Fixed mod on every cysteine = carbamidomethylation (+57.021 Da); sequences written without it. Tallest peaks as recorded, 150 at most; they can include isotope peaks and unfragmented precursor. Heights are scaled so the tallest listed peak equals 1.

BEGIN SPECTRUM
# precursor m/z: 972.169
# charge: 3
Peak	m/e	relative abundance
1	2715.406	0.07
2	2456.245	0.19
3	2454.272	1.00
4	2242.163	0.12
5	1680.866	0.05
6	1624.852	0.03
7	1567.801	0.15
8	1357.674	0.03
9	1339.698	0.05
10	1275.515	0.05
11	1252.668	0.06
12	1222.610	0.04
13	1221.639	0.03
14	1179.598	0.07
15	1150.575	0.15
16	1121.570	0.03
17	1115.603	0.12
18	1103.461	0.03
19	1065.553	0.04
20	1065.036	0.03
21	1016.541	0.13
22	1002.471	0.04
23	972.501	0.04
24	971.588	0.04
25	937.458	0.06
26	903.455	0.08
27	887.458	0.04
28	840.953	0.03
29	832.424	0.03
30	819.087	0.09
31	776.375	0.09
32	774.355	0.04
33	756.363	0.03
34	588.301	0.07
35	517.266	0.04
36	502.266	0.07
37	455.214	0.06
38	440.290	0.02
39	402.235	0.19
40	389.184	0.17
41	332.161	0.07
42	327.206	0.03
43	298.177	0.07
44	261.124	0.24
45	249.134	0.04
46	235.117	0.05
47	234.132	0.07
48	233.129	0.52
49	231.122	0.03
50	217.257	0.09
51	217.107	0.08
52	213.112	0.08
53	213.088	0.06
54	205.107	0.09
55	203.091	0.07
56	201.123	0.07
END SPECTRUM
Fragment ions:
* 402.235 = y4
* 517.266 = y5 +D
* 588.301 = y6 +A
* 832.424 = y8 +MI
* 903.455 = y9 +A
* 1016.541 = y10 +L
* 1115.603 = y11 +V
* 1252.668 = y12 +H
* 1339.698 = y13 +S
* 1567.801 = y15 +DL
* 1680.866 = y16 +I
* 840.953 = y16(2+)
* 1065.036 = y20(2+)
* 2242.163 = y21 +L
* 1121.570 = y21(2+)
* 2454.272 = y23 +PD
* 1357.674 = y25(2+) +PY
* 201.123 = b2 +SL
* 298.177 = b3 +P
* 327.206 = y3-18
* 213.088 = int(PD)
* 233.129 = int(PY-28)
* 261.124 = int(PY)
* 455.214 = int(PDLE)
* 234.132 = int(PY-28) 13C
Proposed peptide: SLPYPDLETFAIDLSHVLAMIADGPTK, 99%
Molecular formula: C133H208N30O41S; Calculated monoisotopic mass: 2913.4834 Da; Matched intensity: 62%; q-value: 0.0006; Observed mass: 2913.485 Da; Residues whose order the peaks leave open: S1-L2, P5-D6, E8-A11, D13-L14, M20-I21, G24-K27

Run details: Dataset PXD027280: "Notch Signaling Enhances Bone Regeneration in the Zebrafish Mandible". The origin of the sample is Danio rerio. Recorded for this sample: material: regenerating mandible tissue. Proteins were digested with trypsin. Source instrument: Q Exactive HF. Fragment peaks have been charge-reduced to 1+ wherever their charge could be determined.